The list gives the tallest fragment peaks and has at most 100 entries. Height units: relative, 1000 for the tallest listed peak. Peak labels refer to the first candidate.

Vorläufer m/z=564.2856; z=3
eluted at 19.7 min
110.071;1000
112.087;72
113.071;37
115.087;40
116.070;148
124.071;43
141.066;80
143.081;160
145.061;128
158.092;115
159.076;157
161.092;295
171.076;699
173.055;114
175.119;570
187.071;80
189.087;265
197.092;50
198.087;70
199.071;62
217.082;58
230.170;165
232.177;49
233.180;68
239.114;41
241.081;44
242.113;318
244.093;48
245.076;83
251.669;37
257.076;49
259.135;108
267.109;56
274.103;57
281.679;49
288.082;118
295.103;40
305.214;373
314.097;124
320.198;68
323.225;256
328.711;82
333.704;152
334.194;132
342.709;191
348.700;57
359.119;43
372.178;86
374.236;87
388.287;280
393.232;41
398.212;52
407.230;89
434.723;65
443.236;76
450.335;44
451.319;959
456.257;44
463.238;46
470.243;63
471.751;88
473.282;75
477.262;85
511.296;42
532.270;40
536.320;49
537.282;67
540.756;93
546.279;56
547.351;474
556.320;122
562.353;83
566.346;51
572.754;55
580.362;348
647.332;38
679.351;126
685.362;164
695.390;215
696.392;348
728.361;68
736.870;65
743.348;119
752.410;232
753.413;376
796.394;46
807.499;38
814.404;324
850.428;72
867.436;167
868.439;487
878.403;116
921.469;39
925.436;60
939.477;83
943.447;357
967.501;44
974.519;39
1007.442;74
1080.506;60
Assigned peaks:
* 175.119 = y1 +R
* 473.282 = y4 +NAL
* 878.403 = y7 +EEM[Oxidation]
* 1007.442 = y8 +E
* 572.754 = y9^2 +H
* 547.351 = b2 +K[TMTpro]N
* 342.709 = b3^2 +H
* 407.230 = b4^2 +E
* 471.751 = b5^2 +E
* 158.092 = y1-NH3
* 456.257 = y4-NH3
* 556.320 = y5-CH4SO
* 685.362 = y6-CH4SO
* 814.404 = y7-CH4SO
* 943.447 = y8-CH4SO
* 1080.506 = y9-CH4SO
* 540.756 = y9-CH4SO^2
* 333.704 = b3-H2O^2
* 334.194 = b3-NH3^2
* 463.238 = b5-NH3^2
* 110.071 = imm(H)
* 112.087 = imm(R-NH3)
* 305.214 = cleaved tag
Proposed sequence: K[TMTpro]NHEEEM[Oxidation]NALR (prob. 0.50); else something else (prob. 0.50)

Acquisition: This sample is of Homo sapiens origin. Proteolysis: trypsin. Note that the data were acquired on Orbitrap Exploris 480 with HCD fragmentation.